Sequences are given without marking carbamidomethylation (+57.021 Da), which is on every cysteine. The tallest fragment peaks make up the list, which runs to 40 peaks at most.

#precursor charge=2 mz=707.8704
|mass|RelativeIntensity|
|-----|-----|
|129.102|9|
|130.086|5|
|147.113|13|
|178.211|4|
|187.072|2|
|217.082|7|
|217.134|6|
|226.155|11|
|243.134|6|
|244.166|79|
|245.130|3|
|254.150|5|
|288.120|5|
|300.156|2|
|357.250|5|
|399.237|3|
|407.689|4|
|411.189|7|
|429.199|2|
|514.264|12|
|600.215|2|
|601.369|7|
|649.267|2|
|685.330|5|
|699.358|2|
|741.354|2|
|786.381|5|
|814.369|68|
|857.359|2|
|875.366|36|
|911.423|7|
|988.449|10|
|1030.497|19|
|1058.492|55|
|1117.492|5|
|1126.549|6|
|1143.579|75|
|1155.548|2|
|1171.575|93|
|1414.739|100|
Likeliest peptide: RIEDNGEPFLPK [firm]
Modifications: none
Theoretical neutral mass: 1413.7252 Da
Error: +0.7 ppm
Explained intensity: 85%
Backbone bonds with an ion: 8 of 11
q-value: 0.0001
Marked peaks: 129.102 = y1-H2O, 130.086 = y1-NH3, 147.113 = y1, 187.072 = internal-GE, 217.134 = internal-PF-CO, 226.155 = y2-H2O, 243.134 = internal-IE, 244.166 = y2, 245.130 = internal-PF, 357.250 = y3, 399.237 = b3, 407.689 = b7++, 514.264 = b4, 601.369 = y5, 685.330 = b6, 699.358 = p-NH3++, 814.369 = b7, 911.423 = b8, 1030.497 = a9, 1058.492 = b9, 1143.579 = a10, 1171.575 = b10, 1414.739 = p

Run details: Organisms in this study: Spodoptera frugiperda and Trichoplusia ni. Recorded for this sample: strain: High Five; material: cells; extract: tryptic peptides, high pH reversed-phase prefractionated; method: MaxQuant Andromeda peak list, HCD FTMS. The sample was digested using trypsin. The software merged each recognised isotope cluster into one peak at charge 1.